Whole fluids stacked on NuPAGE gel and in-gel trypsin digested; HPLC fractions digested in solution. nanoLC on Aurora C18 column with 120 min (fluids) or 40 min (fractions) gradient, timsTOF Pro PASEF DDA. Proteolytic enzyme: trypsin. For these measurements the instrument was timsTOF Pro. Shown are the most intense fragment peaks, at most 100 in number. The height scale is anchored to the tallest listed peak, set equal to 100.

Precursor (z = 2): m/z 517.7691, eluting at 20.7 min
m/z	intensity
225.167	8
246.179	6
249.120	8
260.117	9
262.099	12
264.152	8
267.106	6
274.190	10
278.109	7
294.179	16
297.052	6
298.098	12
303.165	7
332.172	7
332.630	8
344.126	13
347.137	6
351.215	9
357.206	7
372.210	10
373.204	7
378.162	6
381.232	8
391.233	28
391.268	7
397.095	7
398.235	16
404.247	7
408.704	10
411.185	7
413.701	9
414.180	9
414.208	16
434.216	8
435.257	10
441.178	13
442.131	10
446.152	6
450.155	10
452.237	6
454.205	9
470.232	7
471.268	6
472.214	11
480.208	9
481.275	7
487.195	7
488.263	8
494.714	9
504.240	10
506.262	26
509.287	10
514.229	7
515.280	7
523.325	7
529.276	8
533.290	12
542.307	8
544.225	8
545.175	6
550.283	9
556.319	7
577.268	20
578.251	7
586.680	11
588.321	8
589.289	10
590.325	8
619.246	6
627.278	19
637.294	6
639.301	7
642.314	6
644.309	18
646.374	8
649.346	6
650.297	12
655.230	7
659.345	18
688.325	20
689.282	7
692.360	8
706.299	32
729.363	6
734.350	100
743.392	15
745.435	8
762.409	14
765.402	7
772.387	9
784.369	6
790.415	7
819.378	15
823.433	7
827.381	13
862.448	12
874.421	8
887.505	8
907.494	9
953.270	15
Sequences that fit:
  TAKPMDPFK - 99%
Theoretical neutral mass: 1033.5267 Da | Mass error: -2.9 ppm | Explained intensity: 25% | Bond coverage: 6 of 8 | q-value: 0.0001 | From protein: Vitellogenin-like (LOC113039913, A0A6P6J7D4) | Protein positions: 1111-1119 | Precursor neutral mass: 1033.524 Da
Annotation:
* 294.179 = y2
* 344.126 = PMD internal
* 391.233 = y3
* 398.235 = b4
* 441.178 = PMDP internal
* 506.262 = y4
* 529.276 = b5
* 627.278 = b6-NH3
* 637.294 = y5
* 644.309 = b6
* 734.350 = y6
* 862.448 = y7